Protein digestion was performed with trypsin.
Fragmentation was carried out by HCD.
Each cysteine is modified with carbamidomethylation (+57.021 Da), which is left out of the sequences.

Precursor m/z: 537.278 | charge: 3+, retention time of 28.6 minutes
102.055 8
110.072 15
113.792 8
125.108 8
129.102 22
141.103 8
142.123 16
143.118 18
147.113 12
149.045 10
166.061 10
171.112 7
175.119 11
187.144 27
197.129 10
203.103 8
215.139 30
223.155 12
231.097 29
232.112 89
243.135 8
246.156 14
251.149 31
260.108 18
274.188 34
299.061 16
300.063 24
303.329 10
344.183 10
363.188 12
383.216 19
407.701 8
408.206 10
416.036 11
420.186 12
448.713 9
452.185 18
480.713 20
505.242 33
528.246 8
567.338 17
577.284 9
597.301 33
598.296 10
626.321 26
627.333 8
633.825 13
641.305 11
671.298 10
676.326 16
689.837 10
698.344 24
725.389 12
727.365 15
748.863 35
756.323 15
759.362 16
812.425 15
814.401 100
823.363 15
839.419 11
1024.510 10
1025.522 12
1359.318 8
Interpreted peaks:
147.113: y1 +K
363.188: y3 +SE
597.301: y5 +PH
725.389: y6 +K
1024.510: y9 +NAN
577.284: y10++ +E
633.825: y11++ +L
698.344: y12++ +E
748.863: y13++ +T
215.139: b2 +IT
344.183: b3 +E
129.102: y1-H2O
689.837: y12-NH3++
197.129: b2-H2O
187.144: a2
102.055: imm E
110.072: imm H
1025.522: y9 isotope
Best match: ITELENANKPHSEK (almost certain, 99%)
Chemical formula: C68H112N20O25
Matched intensity: 27%
Bond coverage: 9 of 13
Measured neutral mass: 1608.812 Da